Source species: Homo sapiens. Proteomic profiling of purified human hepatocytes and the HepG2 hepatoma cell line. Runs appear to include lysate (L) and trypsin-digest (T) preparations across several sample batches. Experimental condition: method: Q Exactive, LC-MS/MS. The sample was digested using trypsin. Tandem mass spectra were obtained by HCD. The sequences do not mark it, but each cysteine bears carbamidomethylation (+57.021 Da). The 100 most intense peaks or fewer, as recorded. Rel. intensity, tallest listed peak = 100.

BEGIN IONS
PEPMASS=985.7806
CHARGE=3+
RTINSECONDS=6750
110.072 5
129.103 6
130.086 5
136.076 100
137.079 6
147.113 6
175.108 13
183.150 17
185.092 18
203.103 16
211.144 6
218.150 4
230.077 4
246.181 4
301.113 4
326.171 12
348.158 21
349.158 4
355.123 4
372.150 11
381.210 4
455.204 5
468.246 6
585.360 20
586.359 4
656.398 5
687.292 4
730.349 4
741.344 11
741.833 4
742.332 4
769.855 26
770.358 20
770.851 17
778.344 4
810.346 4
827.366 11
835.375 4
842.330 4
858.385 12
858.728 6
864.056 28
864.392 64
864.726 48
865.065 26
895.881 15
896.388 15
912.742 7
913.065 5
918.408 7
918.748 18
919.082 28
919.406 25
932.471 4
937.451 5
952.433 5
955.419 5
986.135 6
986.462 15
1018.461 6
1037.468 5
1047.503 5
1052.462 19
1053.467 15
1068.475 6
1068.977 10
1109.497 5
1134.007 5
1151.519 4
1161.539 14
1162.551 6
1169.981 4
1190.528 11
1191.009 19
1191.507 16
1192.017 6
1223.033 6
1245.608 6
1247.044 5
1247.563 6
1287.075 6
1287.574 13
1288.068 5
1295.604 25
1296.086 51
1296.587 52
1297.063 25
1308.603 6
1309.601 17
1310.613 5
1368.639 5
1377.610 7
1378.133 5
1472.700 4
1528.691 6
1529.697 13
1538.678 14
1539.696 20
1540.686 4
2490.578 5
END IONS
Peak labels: Imm-H 110.072, y1-H2O 129.103, y1-NH3 130.086, Imm-Y 136.076, Imm-Y isotope 137.079, y1 147.113, a2 175.108, b2-H2O 185.092, b2 203.103, y2 218.150, internal PID 326.171, b3-H2O 348.158, b3-H2O isotope 349.158, y3 381.210, y4 468.246, y13++ 741.344, y14++ 769.855, y14++ isotope 770.358, y15++ 827.366, y23+++ 864.056, y23+++ isotope 864.392, y23+++ 2nd isotope 864.726, y23+++ 3rd isotope 865.065, y16++ 895.881, y16++ isotope 896.388, y24+++ 918.408, y24+++ isotope 918.748, y24+++ 2nd isotope 919.082, y17++ 952.433, y9-H2O 1018.461, b9 1052.462, b9 isotope 1053.467, y19++ 1068.475, y19++ isotope 1068.977, y21++ 1190.528, y22++ 1247.044, y23-NH3++ 1287.075, y11 1287.574, y23++ 1295.604, y14 1538.678
Sequences that fit:
  TTYPIDETMIHN(deam)GPPHNSNFGYSYAK | 0.95
Chemical formula: C132H187N33O43S | Calculated mass: 2954.3181 Da | From protein: GDP-L-fucose synthase (GFUS, Q13630) | Residues: 122-147 | Observed mass: 2954.320 Da | Stretches of unproven order: D6-E7, T8-M9, H16-Y22